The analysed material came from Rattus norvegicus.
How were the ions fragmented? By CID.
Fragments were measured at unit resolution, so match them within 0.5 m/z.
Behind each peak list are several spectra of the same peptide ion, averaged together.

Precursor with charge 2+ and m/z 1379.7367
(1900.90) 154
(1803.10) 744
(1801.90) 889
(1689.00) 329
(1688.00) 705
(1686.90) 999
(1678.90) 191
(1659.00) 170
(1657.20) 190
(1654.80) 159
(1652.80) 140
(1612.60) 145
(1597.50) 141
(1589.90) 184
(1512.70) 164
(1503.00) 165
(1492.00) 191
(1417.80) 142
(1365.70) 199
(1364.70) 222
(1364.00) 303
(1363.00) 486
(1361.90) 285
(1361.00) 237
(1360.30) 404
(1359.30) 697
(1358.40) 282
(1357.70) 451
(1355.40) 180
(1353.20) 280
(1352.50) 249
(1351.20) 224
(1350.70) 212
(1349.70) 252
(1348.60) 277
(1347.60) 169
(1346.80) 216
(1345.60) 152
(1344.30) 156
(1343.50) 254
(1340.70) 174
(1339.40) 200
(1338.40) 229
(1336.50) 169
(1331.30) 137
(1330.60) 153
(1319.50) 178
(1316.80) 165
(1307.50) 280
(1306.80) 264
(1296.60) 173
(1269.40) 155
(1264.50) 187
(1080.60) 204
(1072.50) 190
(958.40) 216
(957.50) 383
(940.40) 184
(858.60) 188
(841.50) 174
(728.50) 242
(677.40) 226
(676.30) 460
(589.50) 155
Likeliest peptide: ANFAELVLVDPSPVLIYQISPSETR
Certainty: 90%
Molecular formula: C126H200N30O39
Share of listed intensity explained: 37%
Species: Rattus norvegicus
Explained peaks:
676.30 → y6
677.40 → y6 M+1
841.50 → b8-NH3
858.60 → b8
940.40 → b9-NH3
957.50 → b9
958.40 → b9 M+1
1072.50 → b10
1080.60 → y9
1306.80 → y11
1589.90 → y14
1678.90 → b16
1686.90 → y15
1688.00 → y15 M+1
1801.90 → y16
1803.10 → y16 M+1
1900.90 → y17